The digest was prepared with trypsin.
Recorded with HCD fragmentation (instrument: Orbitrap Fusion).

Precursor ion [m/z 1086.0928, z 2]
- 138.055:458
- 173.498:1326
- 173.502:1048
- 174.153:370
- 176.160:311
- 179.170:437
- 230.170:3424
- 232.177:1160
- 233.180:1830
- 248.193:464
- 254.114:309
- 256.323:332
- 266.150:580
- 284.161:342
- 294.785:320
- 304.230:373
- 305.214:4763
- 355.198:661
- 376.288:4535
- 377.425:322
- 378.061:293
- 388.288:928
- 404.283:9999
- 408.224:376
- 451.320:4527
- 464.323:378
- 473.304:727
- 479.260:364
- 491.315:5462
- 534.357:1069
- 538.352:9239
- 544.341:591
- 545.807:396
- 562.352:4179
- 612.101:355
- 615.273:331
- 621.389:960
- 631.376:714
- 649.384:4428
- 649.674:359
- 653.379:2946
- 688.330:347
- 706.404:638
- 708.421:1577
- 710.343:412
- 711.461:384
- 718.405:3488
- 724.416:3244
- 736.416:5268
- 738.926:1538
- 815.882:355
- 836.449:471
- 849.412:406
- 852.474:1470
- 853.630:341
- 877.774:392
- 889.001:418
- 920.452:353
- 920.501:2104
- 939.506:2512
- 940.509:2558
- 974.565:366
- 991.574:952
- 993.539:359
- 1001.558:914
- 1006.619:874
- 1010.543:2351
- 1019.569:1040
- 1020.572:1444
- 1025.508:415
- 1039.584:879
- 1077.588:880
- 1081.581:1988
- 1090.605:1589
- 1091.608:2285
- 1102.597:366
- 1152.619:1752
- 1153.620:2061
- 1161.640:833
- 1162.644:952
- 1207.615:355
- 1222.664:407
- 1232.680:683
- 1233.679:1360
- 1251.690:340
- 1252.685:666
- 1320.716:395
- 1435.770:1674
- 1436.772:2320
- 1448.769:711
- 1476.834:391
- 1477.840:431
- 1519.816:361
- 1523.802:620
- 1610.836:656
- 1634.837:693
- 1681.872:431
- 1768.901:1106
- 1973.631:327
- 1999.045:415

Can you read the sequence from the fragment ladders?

In neutral form, the 2+ precursor at m/z 1086.0928 has a mass of 2170.171 Da.

y ions, from the C-terminus, starting at water plus a proton (19.018):
y1 451.320: +432.302 = K(+304.21)
y2 538.352: +87.032 = S
y3 653.379: +115.027 = D
y4 724.416: +71.037 = A
y5 852.474: +128.058 = Q
y6 939.506: +87.032 = S
y7 1010.543: +71.037 = A
y8 1081.581: +71.038 = A
y9 1152.619: +71.038 = A
y10 1251.690: +99.071 = V
y12 1435.770: +184.080 = a mass that would fit P + S
Whole peptide (MH+) minus the last y ion: 735.41 = a gap (residues unknown)

b series | from N-terminus | start H+ (1.007):
b1 404.283: +403.276 = V with the terminal +304.21
b2 491.315: +87.032 = S
b3 562.352: +71.037 = A
b4 649.384: +87.032 = S
b5 736.416: +87.032 = S
b7 920.501: +184.085 = a mass that would fit P + S
b8 1019.569: +99.068 = V
b9 1090.605: +71.036 = A
b10 1161.640: +71.035 = A
b11 1232.680: +71.040 = A

Reading, N- to C-terminus: (+304.21)-VSASS[184.085 Da]VAAASQADSK(+304.21) (unresolved stretches are given as masses).

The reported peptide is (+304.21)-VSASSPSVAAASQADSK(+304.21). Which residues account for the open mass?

184.085 Da is PS, whose residues add up to 184.085.
Its calculated mass is 2170.173 Da, and the precursor gives 2170.171.

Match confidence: 99%
Peak identities:
ion	m/z
y1	451.320
y2	538.352
y3	653.379
y4	724.416
y5	852.474
y6	939.506
y7	1010.543
y8	1081.581
y9	1152.619
y10	1251.690
y12	1435.770
b1	404.283
b2	491.315
b3	562.352
b4	649.384
b5	736.416
b7	920.501
b8	1019.569
b9	1090.605
b10	1161.640
b11	1232.680
y4-H2O	706.404
y10-H2O	1233.679
y11-H2O	1320.716
b2-H2O	473.304
b3-H2O	544.341
b4-H2O	631.376
b5-H2O	718.405
b8-H2O	1001.558
a1	376.288
a3	534.357
a4	621.389
a5	708.421
a8	991.574
p-NH3²⁺	1077.588
int PSV-H2O	266.150
int PSV	284.161
int PSVA	355.198
cleaved tag	305.214
y6 iso1	940.509
y9 iso1	1153.620
b10 iso1	1162.644
y12 iso1	1436.772